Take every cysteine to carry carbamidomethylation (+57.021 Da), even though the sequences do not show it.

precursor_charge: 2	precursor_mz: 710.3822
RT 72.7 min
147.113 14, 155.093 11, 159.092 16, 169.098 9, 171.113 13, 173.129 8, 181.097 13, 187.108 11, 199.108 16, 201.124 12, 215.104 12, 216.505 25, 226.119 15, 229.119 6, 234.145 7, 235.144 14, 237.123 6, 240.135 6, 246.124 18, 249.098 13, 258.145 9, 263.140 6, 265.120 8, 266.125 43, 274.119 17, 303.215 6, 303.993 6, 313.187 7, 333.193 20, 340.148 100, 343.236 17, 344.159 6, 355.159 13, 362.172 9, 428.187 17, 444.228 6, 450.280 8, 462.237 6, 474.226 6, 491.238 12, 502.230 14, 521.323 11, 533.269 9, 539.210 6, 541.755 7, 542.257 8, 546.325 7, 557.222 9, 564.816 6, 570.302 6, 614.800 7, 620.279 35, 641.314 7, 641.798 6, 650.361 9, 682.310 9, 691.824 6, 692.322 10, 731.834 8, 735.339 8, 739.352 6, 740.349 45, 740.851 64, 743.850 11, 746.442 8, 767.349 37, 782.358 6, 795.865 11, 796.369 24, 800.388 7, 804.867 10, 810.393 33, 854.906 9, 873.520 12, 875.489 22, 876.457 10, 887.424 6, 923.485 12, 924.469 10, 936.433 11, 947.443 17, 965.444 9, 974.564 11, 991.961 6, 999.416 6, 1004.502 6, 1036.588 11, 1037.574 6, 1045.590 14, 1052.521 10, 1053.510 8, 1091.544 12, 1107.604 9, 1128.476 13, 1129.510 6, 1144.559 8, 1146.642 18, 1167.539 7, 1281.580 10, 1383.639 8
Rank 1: SWTAVETVAQISK
Match probability: 0.90
Molecular formula: C63H102N16O21
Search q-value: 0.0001
Neutral mass: 1418.750 Da
Peak assignments:
y1 147.113
y2 234.145
y5 546.325
y7 746.442
y8 875.489
y10 1045.590
y11 1146.642
b2 274.119
y11-H2O^2 564.816
a2 246.124
imm W 159.092

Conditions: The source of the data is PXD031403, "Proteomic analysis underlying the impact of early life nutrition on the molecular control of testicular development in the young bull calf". The origin of the sample is Bos taurus. Proteins were proteolysed with trypsin. Fragmentation by HCD; spectra measured on Q Exactive.